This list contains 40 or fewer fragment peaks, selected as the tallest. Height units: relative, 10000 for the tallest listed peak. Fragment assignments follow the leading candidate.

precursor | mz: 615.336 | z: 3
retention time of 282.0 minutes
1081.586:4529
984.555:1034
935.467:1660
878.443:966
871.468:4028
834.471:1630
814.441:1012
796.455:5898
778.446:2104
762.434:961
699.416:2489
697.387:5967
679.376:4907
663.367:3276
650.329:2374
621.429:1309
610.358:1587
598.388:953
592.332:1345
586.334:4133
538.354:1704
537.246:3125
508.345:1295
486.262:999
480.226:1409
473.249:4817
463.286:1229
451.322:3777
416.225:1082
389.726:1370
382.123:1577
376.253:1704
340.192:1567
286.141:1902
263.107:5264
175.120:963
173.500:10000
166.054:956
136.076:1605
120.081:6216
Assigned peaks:
y1 +R: 175.120
y4 +SAM(+15.99): 480.226
y5 +G: 537.246
y6 +L: 650.329
y8 +DI: 878.443
y9 +G: 935.467
b1 +(+304.21)-A: 376.253
b2 +S: 463.286
b3 +F: 610.358
b4 +S: 697.387
b5 +V: 796.455
b8 +LGD: 1081.586
y4-CH4SO: 416.225
y5-CH4SO: 473.249
y6-CH4SO: 586.334
y7-CH4SO: 699.416
y8-CH4SO: 814.441
y9-CH4SO: 871.468
y10-CH4SO: 984.555
b4-H2O: 679.376
b5-H2O: 778.446
int(LGD): 286.141
imm F: 120.081
Hits:
* (+304.21)-ASFSVLGDILGSAM(+15.99)R, near certain, 99%
Modified residues: a TMTpro tag on the N-terminus and oxidation on M14; Calculated mass: 1842.9834 Da; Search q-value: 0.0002; From protein: Alpha-2-macroglobulin (A2M, Q7SIH1); Precursor neutral mass: 1842.986 Da; Residues the ladder does not order: S12-M14

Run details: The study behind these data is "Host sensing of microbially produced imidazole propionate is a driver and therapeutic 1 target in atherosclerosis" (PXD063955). Source organism: Mus musculus. The digesting enzyme was trypsin. Mass spectrometer: Orbitrap Fusion. Fragmentation method: HCD.